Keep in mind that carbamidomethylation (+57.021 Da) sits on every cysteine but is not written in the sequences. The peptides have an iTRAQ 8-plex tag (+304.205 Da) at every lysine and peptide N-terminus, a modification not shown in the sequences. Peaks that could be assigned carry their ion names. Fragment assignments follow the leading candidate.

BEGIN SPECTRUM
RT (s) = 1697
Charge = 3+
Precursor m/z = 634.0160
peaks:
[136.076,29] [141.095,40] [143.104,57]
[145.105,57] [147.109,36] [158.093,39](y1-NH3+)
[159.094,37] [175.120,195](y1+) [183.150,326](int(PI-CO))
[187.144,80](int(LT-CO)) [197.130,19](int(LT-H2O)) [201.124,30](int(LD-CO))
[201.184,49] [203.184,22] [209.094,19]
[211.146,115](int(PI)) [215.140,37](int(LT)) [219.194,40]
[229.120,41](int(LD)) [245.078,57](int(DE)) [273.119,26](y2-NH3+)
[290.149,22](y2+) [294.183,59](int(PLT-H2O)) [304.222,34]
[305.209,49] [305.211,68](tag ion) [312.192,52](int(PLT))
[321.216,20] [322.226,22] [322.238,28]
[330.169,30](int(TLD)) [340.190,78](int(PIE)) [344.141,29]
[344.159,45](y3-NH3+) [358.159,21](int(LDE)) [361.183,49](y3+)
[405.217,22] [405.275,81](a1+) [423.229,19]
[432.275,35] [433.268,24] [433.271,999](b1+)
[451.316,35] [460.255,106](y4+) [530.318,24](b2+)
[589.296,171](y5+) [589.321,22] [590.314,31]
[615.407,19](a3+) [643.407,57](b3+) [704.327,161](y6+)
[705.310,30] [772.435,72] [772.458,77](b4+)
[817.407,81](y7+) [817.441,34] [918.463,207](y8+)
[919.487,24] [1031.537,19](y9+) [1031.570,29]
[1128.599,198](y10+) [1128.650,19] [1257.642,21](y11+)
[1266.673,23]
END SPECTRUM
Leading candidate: QPIEPLTLDEVADR
Match confidence: 99%
Other candidates: none in contention
PTMs: only the fixed ones; Calculated mass: 1899.0256 Da; Mass error: +0.3 ppm; Explained intensity: 79%; Backbone bonds with an ion: 13 of 13; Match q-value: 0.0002; Measured neutral mass: 1899.026 Da; Residues whose order the peaks leave open: none

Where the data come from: Biological source: Arachis hypogaea. Conditions of this sample: run type: fraction series; material: shell; extract: high-pH reversed-phase peptide fraction; itraq channels: mixed treatment conditions. The proteins were cleaved with trypsin. The spectra were recorded on TripleTOF 5600.